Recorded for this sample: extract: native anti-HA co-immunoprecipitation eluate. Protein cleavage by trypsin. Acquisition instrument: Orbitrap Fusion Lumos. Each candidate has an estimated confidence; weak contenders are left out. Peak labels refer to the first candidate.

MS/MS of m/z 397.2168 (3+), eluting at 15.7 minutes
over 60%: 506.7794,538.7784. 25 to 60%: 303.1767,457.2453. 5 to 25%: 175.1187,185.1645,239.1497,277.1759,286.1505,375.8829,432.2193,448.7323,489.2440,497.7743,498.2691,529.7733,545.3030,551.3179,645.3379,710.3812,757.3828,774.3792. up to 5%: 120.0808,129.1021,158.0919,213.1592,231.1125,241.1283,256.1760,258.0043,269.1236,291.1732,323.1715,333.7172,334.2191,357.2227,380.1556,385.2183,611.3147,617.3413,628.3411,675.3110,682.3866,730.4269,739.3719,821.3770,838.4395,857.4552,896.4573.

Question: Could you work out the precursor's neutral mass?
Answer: 1188.629 Da, found by subtracting 1.00728 from the m/z and multiplying the difference by 3.

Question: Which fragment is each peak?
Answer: 175.1187: y1 +R | 303.1767: y2 +Q | 432.2193: y3 +E | 545.3030: y4 +L | 821.3770: y6 +EM[+15.9949] | 489.2440: y7(2+) +R | 538.7784: y8(2+) +V | 213.1592: b2 +IV | 645.3379: b5 +REM[+15.9949] | 323.1715: b5(2+) | 158.0919: y1-17 | 286.1505: y2-17 | 628.3411: y5-64 | 675.3110: y5-17 | 757.3828: y6-64 | 457.2453: y7-64(2+) | 506.7794: y8-64(2+) | 529.7733: y8-18(2+) | 185.1645: a2 | 617.3413: a5 | 375.8829: precursor-64(3+) | 256.1760: int VR | 385.2183: int VRE

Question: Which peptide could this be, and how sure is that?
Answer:
#1 IVREM[+15.9949]LEQR | very strong

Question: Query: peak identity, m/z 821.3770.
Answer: The peak at m/z 821.3770 is y6: the last 6 residues (EMLEQR), charge 1+.

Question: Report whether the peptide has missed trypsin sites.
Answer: 1 left uncut: after R3.

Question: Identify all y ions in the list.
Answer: y1, y2, y3, y4, y6, y7 and y8.